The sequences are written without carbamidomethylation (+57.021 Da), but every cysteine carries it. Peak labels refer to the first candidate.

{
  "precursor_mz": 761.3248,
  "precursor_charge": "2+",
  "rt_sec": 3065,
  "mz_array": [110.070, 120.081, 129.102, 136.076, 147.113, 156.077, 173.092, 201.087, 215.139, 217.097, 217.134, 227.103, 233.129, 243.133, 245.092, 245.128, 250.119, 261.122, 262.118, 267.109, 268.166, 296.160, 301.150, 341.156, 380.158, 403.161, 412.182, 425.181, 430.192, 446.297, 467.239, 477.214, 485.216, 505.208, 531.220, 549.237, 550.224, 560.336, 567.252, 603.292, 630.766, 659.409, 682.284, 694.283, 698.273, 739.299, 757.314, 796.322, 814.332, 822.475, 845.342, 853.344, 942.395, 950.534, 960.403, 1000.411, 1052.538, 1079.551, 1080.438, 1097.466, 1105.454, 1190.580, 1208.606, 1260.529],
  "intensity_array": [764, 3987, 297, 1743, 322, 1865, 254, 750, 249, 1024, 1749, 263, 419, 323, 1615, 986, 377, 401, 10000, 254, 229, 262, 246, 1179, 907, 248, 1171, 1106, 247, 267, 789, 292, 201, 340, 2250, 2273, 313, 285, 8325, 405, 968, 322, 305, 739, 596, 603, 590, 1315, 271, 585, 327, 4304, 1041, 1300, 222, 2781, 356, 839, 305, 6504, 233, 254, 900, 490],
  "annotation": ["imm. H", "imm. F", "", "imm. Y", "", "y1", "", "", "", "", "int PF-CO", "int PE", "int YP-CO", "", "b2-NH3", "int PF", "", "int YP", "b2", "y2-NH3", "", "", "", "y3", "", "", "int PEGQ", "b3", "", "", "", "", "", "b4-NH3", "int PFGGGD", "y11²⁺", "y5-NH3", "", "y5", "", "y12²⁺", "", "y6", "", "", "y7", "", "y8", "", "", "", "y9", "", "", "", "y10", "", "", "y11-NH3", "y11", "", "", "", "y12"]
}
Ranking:
* FNYPFGGGDPEGQH, probability 0.99
PTMs: none
Monoisotopic mass: 1520.6321 Da
Matched intensity: 78%
Bonds covered: 10 of 13
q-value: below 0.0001
Protein match: Uncharacterized protein (SMACR_05136, A0A8S8ZPV3)
Protein positions: 494-507
Measured neutral mass: 1520.635 Da
Order not shown by the fragments: F1-N2, P10-E11, G12-Q13
Probably co-isolated: EAIEEGAYVNLSVK [z=2] - y1 147.113, b2 201.087, y4 446.297, y5 560.336, y6 659.409, y7 822.475, y9 950.534

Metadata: The sample derives from Sordaria macrospora. Sample details: strain: R19027 (wild type); genotype: wild type; genome: PRJNA391581; material: mycelium; time: 7 days; medium: BMM liquid medium; method: trypsin digestion, pH 8. Digestion: trypsin.